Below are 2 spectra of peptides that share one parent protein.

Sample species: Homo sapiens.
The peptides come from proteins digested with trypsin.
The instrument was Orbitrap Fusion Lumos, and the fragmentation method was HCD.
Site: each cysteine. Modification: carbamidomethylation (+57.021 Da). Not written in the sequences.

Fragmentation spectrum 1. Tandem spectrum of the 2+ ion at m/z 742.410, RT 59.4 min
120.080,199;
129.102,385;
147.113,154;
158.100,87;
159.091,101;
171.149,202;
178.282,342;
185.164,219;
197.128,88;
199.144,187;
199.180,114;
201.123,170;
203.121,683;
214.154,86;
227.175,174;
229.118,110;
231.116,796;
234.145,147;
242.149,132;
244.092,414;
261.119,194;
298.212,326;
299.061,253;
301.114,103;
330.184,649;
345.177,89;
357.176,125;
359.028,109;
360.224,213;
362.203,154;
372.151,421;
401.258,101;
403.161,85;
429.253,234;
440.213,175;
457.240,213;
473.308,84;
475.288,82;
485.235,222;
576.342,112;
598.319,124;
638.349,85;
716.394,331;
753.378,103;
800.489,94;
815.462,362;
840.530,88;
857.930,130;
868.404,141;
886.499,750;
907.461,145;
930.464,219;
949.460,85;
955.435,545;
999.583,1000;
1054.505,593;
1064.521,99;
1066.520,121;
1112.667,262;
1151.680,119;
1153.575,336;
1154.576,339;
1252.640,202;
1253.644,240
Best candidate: AGDQILAVNEINVK (99%)
Fragment assignments:
147.113,y(1)
360.224,y(3)
473.308,y(4)
716.394,y(6)
815.462,y(7)
886.499,y(8)
999.583,y(9)
1112.667,y(10)
244.092,b(3)
372.151,b(4)
485.235,b(5)
598.319,b(6)
129.102,y(1)-H2O
457.240,a(5)
298.212,int(ILA)
301.114,int(GDQ)
357.176,int(DQI)

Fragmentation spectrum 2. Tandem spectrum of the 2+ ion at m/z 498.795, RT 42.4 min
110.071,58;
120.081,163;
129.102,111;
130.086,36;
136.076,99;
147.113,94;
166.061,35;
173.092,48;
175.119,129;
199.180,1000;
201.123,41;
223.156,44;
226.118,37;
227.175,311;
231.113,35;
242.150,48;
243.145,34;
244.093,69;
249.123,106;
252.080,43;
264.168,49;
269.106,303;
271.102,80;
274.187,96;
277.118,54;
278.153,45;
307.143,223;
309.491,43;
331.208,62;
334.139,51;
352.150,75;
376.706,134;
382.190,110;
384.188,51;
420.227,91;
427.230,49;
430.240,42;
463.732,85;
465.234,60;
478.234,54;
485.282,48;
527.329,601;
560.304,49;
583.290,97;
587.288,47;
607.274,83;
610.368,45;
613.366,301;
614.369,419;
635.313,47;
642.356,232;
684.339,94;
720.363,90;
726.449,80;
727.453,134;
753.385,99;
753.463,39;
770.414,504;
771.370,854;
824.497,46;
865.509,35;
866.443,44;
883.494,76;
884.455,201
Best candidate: LLQDPVGVR (99%)
Fragment assignments:
175.119,y(1)
274.187,y(2)
331.208,y(3)
527.329,y(5)
264.168,y(5)++
642.356,y(6)
770.414,y(7)
883.494,y(8)
227.175,b(2)
753.385,y(7)-NH3
376.706,y(7)-H2O++
199.180,a(2)

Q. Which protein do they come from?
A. Regulator of G-protein signaling 12 (RGS12, O14924).

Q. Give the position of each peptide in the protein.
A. AGDQILAVNEINVK (60-73), LLQDPVGVR (719-727).

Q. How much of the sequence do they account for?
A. The coverage comes to 23 of 1447 residues, or 2%.